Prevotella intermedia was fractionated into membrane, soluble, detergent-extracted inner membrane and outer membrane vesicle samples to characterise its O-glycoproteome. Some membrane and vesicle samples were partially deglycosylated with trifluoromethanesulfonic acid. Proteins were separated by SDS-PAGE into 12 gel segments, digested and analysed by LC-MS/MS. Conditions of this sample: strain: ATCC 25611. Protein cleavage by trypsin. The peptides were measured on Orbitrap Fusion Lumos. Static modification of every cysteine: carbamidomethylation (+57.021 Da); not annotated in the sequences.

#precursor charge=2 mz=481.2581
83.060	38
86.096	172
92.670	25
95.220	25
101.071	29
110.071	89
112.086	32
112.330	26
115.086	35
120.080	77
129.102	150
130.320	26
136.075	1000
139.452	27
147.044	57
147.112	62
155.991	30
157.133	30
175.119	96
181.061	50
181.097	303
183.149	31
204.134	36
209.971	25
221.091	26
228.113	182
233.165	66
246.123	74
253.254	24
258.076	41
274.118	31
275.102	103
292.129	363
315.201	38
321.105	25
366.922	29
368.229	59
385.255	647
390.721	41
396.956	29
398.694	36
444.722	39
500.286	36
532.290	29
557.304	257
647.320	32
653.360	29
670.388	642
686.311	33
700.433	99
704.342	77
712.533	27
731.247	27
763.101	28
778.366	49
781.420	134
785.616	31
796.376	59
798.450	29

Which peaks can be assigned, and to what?
175.119: y1+ +R
385.255: y3+ +PI
500.286: y4+ +D
557.304: y5+ +G
670.388: y6+ +L
798.450: y7+ +Q
292.129: b2+ +YQ
368.229: y3-NH3+
653.360: y6-NH3+
781.420: y7-NH3+
390.721: y7-H2O++
274.118: b2-H2O+
275.102: b2-NH3+
86.096: immonium L/I
101.071: immonium Q
112.086: immonium R-NH3
136.075: immonium Y

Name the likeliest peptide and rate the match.
YQLGDPIR (confidence 99%)

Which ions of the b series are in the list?
b2.

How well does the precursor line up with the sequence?
The error is -1.3 ppm, given a calculated m/z of 481.2587.